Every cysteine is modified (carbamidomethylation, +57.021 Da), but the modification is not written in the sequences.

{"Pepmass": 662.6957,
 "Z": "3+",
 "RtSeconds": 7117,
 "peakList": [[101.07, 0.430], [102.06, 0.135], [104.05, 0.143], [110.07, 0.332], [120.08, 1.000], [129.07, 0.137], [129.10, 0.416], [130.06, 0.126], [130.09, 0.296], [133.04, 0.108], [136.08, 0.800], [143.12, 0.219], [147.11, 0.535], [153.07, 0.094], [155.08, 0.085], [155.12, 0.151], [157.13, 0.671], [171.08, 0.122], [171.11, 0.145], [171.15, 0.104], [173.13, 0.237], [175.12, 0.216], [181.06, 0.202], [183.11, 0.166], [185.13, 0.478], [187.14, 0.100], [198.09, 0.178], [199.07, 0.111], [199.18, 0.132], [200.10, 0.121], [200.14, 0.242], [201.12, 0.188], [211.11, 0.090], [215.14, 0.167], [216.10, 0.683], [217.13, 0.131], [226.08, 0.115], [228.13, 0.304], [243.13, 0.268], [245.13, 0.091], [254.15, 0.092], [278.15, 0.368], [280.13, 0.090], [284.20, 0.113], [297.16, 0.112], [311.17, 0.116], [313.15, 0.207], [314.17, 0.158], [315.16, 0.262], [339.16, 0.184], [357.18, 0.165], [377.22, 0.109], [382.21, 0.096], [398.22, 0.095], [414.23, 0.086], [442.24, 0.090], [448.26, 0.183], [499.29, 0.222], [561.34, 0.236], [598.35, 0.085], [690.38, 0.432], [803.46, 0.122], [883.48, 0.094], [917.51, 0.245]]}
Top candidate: ALSQVVQSGAQNIEIAVMK, 99%
Calculated monoisotopic mass: 1985.0616 Da
Precursor error: +1.9 ppm
Bonds covered: 11 of 18
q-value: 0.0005
Residues whose order the peaks leave open: A1-L2, S3-V5, Q7-Q11
Ion assignments: 101.07: imm. Q, 102.06: imm. E, 104.05: imm. M, 129.10: y(1)-H2O, 130.09: y(1)-NH3, 147.11: y(1), 157.13: a(2), 185.13: b(2), 198.09: internal SGA-H2O, 216.10: internal SGA, 254.15: b(3)-H2O, 278.15: y(2), 284.20: internal IAV, 297.16: internal SQV-H2O, 314.17: internal EIA, 315.16: internal SQV, 339.16: internal NIE-H2O, 357.18: internal NIE, 377.22: y(3), 382.21: b(4)-H2O, 414.23: internal SQVV, 448.26: y(4), 499.29: b(5), 561.34: y(5), 598.35: b(6), 690.38: y(6), 803.46: y(7), 917.51: y(8)

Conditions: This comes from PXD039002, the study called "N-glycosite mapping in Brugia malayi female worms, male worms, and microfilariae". Material from Brugia malayi was analysed. Experimental condition: material: microfilariae; time: microfilariae; treatment: PNGase F deglycosylation in 18O water; extract: total tryptic peptides (no enrichment). enzyme=trypsin. The mass spectrometer used was Q Exactive, with HCD as the fragmentation method.